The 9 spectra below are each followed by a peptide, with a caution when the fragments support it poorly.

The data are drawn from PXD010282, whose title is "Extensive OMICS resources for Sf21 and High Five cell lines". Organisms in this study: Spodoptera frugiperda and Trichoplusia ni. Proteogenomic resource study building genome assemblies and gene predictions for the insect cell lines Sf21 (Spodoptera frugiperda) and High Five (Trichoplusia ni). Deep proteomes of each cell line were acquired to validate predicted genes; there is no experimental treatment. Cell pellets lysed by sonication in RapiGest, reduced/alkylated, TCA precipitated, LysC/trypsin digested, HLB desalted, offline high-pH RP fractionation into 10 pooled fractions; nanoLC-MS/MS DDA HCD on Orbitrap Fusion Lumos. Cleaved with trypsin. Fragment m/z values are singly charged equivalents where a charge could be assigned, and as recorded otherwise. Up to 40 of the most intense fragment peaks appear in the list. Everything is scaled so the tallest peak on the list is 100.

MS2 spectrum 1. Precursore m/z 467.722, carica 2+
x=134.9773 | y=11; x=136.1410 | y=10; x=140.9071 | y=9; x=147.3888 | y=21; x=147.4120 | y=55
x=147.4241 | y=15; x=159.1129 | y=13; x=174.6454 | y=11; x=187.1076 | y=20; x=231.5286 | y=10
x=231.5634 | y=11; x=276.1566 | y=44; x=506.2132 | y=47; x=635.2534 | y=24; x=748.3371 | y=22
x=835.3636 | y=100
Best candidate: VSIEN(deam)DEK (tentative) / VSLEN(deam)DEK (tentative)
The sequence fits with Ile and with Leu.
Ion assignments, taking the likeliest candidate: 276.1566 y2 | 506.2132 y4 | 635.2534 y5 | 748.3371 y6 | 835.3636 y7 | 187.1076 b2 | 159.1129 a2

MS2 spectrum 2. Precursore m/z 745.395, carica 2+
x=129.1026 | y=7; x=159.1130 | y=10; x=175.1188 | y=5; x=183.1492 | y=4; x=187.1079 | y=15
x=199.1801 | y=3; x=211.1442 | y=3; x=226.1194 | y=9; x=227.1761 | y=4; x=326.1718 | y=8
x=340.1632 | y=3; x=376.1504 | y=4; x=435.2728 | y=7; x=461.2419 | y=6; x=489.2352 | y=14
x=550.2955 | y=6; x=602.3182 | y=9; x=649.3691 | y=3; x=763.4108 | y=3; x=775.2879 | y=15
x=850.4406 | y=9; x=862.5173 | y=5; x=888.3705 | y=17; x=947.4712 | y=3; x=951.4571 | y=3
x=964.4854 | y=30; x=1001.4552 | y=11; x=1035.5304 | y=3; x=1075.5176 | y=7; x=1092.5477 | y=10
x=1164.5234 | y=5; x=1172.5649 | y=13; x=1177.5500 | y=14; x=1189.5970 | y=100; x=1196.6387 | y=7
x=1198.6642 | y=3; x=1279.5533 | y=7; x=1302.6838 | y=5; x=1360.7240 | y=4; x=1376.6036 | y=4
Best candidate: SVLPQNSNVDLFR selected as M+1 (firm)
Ion assignments: 175.1188 y1 | 435.2728 y3 | 550.2955 y4 | 649.3691 y5 | 763.4108 y6 | 850.4406 y7 | 964.4854 y8 | 1092.5477 y9 | 1189.5970 y10 | 1302.6838 y11 | 187.1079 b2 | 947.4712 y8-NH3 | 1075.5176 y9-NH3 | 1172.5649 y10-NH3 | 159.1130 a2 | 183.1492 int LP-CO | 211.1442 int LP | 226.1194 int PQ | 340.1632 int PQN

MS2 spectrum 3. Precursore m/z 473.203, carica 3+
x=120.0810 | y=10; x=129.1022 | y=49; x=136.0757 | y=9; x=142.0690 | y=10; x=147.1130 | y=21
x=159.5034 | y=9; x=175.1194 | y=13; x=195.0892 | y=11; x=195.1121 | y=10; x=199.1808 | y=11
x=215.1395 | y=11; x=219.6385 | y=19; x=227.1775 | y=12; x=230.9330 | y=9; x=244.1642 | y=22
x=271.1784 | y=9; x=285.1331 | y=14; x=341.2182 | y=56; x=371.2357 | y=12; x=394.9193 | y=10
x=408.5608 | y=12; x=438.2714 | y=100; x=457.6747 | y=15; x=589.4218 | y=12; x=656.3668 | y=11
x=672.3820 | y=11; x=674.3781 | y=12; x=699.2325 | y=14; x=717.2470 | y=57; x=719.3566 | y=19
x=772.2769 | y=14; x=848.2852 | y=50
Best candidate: FHDDSDMMPPPK selected as M+1 (firm)
Ion assignments: 147.1130 y1 | 244.1642 y2 | 341.2182 y3 | 438.2714 y4 | 219.6385 y4++ | 285.1331 b2 | 717.2470 b6 | 848.2852 b7 | 129.1022 y1-H2O | 699.2325 b6-H2O | 195.1121 int PP | 120.0810 immonium F

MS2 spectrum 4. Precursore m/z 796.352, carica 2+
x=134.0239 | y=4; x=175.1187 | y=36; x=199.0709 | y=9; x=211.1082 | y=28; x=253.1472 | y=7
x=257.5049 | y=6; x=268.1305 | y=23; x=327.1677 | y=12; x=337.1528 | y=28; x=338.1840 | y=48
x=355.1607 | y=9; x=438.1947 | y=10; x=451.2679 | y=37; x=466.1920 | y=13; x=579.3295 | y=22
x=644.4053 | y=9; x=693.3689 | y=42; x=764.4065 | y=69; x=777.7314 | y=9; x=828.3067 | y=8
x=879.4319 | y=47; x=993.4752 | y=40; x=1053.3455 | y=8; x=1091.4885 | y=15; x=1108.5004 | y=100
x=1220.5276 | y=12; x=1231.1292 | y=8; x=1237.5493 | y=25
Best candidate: LN(-nh3)GSEDNDANQLYR (fair)
Ion assignments: 175.1187 y1 | 338.1840 y2 | 451.2679 y3 | 579.3295 y4 | 693.3689 y5 | 764.4065 y6 | 879.4319 y7 | 993.4752 y8 | 1108.5004 y9 | 1237.5493 y10 | 211.1082 b2 | 268.1305 b3 | 355.1607 b4 | 828.3067 b8 | 1091.4885 y9-NH3 | 1220.5276 y10-NH3 | 337.1528 b4-H2O | 466.1920 b5-H2O | 327.1677 a4

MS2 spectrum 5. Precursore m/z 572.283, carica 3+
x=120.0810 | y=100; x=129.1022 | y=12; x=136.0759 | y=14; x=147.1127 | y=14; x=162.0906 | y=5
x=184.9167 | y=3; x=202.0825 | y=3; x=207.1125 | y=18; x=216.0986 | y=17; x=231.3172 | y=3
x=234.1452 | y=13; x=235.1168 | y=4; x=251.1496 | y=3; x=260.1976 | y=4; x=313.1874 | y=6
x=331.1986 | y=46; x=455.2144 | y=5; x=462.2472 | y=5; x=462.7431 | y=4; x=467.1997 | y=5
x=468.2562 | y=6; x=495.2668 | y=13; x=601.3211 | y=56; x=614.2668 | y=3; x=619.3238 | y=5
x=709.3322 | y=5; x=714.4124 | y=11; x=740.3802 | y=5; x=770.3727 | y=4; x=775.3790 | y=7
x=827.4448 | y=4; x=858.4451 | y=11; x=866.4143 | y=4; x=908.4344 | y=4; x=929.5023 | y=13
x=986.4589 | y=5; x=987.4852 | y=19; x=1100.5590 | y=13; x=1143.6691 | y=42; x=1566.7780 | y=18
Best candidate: FSNQHLEYNIHPSK selected as M+1 (firm)
Ion assignments: 147.1127 y1 | 234.1452 y2 | 331.1986 y3 | 468.2562 y4 | 858.4451 y7 | 987.4852 y8 | 1100.5590 y9 | 619.3238 y10++ | 740.3802 y12++ | 1566.7780 y13 | 614.2668 b5 | 129.1022 y1-H2O | 313.1874 y3-H2O | 775.3790 y13-NH3++ | 709.3322 b6-H2O | 207.1125 a2 | 202.0825 int SN | 235.1168 int HP | 251.1496 int HL | 462.2472 int NIHP | 467.1997 int SNQH | 120.0810 immonium F | 136.0759 immonium Y

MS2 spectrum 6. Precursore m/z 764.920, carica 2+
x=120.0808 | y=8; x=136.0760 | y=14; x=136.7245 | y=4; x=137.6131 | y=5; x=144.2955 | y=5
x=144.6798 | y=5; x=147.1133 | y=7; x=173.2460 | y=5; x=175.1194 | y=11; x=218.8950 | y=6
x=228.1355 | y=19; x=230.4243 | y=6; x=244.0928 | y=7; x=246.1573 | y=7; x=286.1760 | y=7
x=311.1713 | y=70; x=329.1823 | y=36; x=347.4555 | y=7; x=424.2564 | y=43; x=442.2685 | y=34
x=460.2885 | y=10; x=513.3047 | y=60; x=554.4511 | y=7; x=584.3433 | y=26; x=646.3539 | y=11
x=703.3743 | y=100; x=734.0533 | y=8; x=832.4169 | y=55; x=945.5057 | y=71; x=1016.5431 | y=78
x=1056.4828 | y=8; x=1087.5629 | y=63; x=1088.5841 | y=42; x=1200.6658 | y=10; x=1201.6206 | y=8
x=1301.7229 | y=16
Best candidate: (carb)-AITLAALEGGETIAR (good)
Ion assignments: 175.1194 y1 | 246.1573 y2 | 460.2885 y4 | 646.3539 y6 | 703.3743 y7 | 832.4169 y8 | 945.5057 y9 | 1016.5431 y10 | 1200.6658 y12 | 1301.7229 y13 | 228.1355 b2 | 329.1823 b3 | 442.2685 b4 | 513.3047 b5 | 584.3433 b6 | 311.1713 b3-H2O | 424.2564 b4-H2O | 244.0928 int EGG | 286.1760 int TLA

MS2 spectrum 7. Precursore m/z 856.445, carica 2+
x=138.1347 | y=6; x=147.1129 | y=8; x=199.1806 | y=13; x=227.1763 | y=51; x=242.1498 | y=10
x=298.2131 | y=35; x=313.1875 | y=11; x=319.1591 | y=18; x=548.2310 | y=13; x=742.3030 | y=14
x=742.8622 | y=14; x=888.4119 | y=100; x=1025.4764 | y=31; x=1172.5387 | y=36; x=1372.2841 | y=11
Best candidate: ILALQFHPDKNDGDK selected as M+1 (firm)
Ion assignments: 147.1129 y1 | 319.1591 y3 | 548.2310 y5 | 888.4119 y8 | 1025.4764 y9 | 1172.5387 y10 | 742.8622 y13++ | 227.1763 b2 | 298.2131 b3 | 199.1806 a2 | 242.1498 int LQ | 313.1875 int ALQ

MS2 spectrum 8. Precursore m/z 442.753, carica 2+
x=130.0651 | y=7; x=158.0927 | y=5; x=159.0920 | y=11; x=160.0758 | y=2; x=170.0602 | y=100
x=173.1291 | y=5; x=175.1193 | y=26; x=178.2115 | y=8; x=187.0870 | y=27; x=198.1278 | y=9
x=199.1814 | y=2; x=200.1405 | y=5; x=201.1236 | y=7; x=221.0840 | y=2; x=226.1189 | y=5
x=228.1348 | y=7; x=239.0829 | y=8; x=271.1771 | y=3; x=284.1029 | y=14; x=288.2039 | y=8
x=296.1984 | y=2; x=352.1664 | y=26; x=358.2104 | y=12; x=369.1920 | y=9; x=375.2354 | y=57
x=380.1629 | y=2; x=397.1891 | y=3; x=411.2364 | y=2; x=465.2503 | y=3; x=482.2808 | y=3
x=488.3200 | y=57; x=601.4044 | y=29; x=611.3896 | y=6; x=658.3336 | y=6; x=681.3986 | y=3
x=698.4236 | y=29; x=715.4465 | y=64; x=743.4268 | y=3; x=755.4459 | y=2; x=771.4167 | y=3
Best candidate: WN(-nh3)IISLR (fair)
Ion assignments: 175.1193 y1 | 288.2039 y2 | 375.2354 y3 | 488.3200 y4 | 601.4044 y5 | 698.4236 y6 | 284.1029 b2 | 397.1891 b3 | 158.0927 y1-NH3 | 271.1771 y2-NH3 | 358.2104 y3-NH3 | 681.3986 y6-NH3 | 380.1629 b3-NH3 | 369.1920 a3 | 173.1291 int IS-CO | 201.1236 int IS | 159.0920 immonium W

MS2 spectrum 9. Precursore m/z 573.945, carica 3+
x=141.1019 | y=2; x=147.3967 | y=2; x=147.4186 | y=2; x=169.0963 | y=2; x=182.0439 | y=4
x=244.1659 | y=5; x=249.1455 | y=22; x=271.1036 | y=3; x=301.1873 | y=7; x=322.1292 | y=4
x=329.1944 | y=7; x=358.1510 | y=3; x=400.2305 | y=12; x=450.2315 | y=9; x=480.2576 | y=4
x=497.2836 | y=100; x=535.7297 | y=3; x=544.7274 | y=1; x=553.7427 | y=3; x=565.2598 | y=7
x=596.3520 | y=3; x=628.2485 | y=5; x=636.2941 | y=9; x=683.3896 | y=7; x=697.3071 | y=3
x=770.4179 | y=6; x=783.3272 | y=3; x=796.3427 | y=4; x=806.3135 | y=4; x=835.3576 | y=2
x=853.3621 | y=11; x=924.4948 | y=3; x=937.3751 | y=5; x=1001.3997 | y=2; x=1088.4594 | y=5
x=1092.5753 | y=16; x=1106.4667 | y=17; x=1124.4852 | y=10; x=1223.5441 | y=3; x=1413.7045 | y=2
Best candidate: GGSSW(ox)HPAGPSSVPAGPR (fair) / GGSSWH(ox)PAGPSSVPAGPR (speculative)
Localization is not certain.
Ion assignments, taking the likeliest candidate: 329.1944 y3 | 400.2305 y4 | 497.2836 y5 | 249.1455 y5++ | 596.3520 y6 | 683.3896 y7 | 770.4179 y8 | 924.4948 y10 | 1092.5753 y12 | 628.2485 b6 | 796.3427 b8 | 853.3621 b9 | 1124.4852 b12 | 1223.5441 b13 | 480.2576 y5-NH3 | 1413.7045 y14-H2O | 271.1036 b4-H2O | 835.3576 b9-H2O | 1106.4667 b12-H2O | 553.7427 b12-H2O++ | 141.1019 int PA-CO | 169.0963 int PA